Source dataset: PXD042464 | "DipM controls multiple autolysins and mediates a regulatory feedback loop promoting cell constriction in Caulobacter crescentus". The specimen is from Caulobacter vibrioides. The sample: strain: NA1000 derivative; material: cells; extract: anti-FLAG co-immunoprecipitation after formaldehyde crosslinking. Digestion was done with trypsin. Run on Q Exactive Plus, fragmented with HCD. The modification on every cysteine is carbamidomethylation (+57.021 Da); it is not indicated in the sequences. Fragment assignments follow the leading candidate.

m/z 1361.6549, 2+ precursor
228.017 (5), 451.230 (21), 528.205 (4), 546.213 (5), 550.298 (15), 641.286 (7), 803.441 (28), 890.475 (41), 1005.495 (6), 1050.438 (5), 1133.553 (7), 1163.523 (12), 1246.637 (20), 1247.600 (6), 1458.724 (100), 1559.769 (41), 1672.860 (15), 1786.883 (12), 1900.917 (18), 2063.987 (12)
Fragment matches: {"451.230": "y3", "550.298": "y4", "803.441": "y7", "890.475": "y8", "1005.495": "y9", "1133.553": "y10", "1246.637": "y11", "1458.724": "y13", "1559.769": "y14", "1672.860": "y15", "1786.883": "y16", "1900.917": "y17", "2063.987": "y18", "546.213": "b6", "1050.438": "b10", "1163.523": "b11", "528.205": "b6-H2O", "641.286": "b7-H2O"}
Suggested sequence: SASANDLYNNLTPDLQDSPGVVFER
Estimated confidence: secure
Modifications: none
Calculated mass: 2721.2882 Da
Mass error: +2.6 ppm
Intensity explained: 97%
Backbone bonds with an ion: 14 of 24
From protein: Soluble lytic murein transglycosylase SdpA (sdpA, A0A0H3C7P1)
Protein positions: 247-271
Precursor neutral mass: 2721.295 Da
Residues the ladder does not order: S1-D6, P13-D14, P19-V21, F23-R25